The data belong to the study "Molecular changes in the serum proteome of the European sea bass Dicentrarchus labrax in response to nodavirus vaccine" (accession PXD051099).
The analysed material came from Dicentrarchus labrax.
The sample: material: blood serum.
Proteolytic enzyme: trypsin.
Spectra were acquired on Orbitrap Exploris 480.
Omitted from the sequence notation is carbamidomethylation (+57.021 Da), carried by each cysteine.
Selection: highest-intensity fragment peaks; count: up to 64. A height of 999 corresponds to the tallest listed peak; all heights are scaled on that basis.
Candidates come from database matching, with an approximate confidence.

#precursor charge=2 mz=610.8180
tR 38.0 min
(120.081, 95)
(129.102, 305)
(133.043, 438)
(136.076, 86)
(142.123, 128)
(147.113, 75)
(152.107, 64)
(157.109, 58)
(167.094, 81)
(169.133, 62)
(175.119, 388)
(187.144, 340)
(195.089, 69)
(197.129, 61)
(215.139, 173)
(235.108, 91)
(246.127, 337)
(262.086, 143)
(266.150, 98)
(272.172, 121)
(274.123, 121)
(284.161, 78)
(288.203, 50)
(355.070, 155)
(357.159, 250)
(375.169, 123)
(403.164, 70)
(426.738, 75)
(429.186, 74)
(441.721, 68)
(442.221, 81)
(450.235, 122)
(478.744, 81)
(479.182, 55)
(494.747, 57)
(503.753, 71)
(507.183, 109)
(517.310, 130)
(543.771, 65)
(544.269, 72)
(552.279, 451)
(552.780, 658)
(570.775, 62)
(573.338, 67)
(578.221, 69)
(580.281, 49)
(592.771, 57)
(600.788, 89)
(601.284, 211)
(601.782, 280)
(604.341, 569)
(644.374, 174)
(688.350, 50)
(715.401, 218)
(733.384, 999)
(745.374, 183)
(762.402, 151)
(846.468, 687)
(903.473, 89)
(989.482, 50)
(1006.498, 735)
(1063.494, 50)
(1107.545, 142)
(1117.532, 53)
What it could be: {"LTCLESTQLR": "99%"}
Mods: only the fixed ones | Theoretical neutral mass: 1219.6231 Da | Mass error: -1.3 ppm | Cleavages seen: 8 of 9 | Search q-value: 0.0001 | Observed mass: 1219.621 Da
Identified fragments: imm(C(cam)) = 133.043, y1-H2O = 157.109, y1 = 175.119, a2 = 187.144, b2-H2O = 197.129, b2 = 215.139, int. CL-CO = 246.127, int. TC = 262.086, int. CL = 274.123, y2 = 288.203, b3-H2O = 357.159, b3 = 375.169, int. CLE = 403.164, y8-H2O²⁺ = 494.747, y8²⁺ = 503.753, y4 = 517.310, y5 = 604.341, y6 = 733.384, y7 = 846.468, y8 = 1006.498, y9 = 1107.545